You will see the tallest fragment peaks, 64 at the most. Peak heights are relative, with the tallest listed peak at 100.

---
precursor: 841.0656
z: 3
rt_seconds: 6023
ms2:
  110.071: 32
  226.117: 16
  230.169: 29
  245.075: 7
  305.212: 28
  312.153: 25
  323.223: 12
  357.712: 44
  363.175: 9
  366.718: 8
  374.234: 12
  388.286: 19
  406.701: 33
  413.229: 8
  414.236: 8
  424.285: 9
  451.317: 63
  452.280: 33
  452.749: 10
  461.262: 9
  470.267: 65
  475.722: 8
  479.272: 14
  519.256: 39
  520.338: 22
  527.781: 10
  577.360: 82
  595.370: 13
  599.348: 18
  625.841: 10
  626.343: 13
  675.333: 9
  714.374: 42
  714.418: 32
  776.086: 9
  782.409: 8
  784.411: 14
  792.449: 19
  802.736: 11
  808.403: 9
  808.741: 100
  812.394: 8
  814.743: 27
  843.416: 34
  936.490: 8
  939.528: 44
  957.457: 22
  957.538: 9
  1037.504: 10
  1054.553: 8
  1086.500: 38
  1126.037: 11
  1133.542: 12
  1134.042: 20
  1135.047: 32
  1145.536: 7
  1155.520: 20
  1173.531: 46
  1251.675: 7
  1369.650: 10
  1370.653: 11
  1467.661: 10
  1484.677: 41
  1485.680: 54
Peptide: (tmtpro)-FFDENESPVDPQHGS(ph)K(tmtpro) [99%]
PTMs: a TMTpro tag on the N-terminus, phosphorylation on S15 and a TMTpro tag on K16
Molecular formula: C96[13C]14H164N23[15N]4O38P
Matched intensity: 70%
Backbone bonds with an ion: 12 of 15
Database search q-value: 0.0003
Measured neutral mass: 2520.175 Da
Residues whose order the peaks leave open: P8-V9, P11-Q12, G14-S15
Ions assigned:
mz,ion
451.317,y1
675.333,y3
812.394,y4
406.701,y4^2+
1037.504,y6
519.256,y6^2+
452.280,b1
599.348,b2
714.374,b3
843.416,b4
957.457,b5
1086.500,b6
1173.531,b7
1369.650,b9
1484.677,b10
520.338,y2-H3PO4
577.360,y3-H3PO4
714.418,y4-H3PO4
357.712,y4-H3PO4^2+
939.528,y6-H3PO4
470.267,y6-H3PO4^2+
1054.553,y7-H3PO4
527.781,y7-H3PO4^2+
625.841,y9-H3PO4^2+
1155.520,b7-H2O
1467.661,b10-NH3
424.285,a1
1145.536,a7
808.403,precursor-H3PO4^3+
226.117,int(PQ)
245.075,int(DE)
312.153,int(PVD)
363.175,int(PQH)
110.071,immonium H
305.212,intact tag
626.343,y9-H3PO4^2+ 13C
1370.653,b9 13C
1485.680,b10 13C

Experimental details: Experimental condition: fraction: 6. The peptides come from proteins digested with trypsin. Ion dissociation was performed by HCD.